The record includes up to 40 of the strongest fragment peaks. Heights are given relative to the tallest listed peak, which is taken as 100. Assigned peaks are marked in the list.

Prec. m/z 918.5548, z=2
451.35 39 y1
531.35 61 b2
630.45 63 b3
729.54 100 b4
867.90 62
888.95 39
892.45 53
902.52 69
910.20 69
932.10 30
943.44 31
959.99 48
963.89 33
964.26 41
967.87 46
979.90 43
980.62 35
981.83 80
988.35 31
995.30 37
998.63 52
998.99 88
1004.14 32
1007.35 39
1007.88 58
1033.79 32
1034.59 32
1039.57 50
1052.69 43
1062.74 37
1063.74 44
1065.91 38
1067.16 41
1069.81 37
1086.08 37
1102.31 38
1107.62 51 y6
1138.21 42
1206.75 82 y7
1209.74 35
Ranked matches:
- [+304.2071]-LLVVWNNQNK[+304.2071] (90%)
Modifications: a TMTpro tag on the N-terminus and a TMTpro tag on K10
Calculated mass: 1835.0914 Da
Share of listed intensity explained: 21%
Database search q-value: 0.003
Neutral mass: 1835.095 Da
Order not shown by the fragments: L1-L2, W5-N9

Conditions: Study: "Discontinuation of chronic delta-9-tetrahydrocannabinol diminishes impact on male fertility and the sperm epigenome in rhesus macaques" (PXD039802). Organism of origin: Macaca mulatta. The digesting enzyme was trypsin. Mass spectrometer: Orbitrap Fusion. Expect fragment mass errors of up to 0.5 m/z.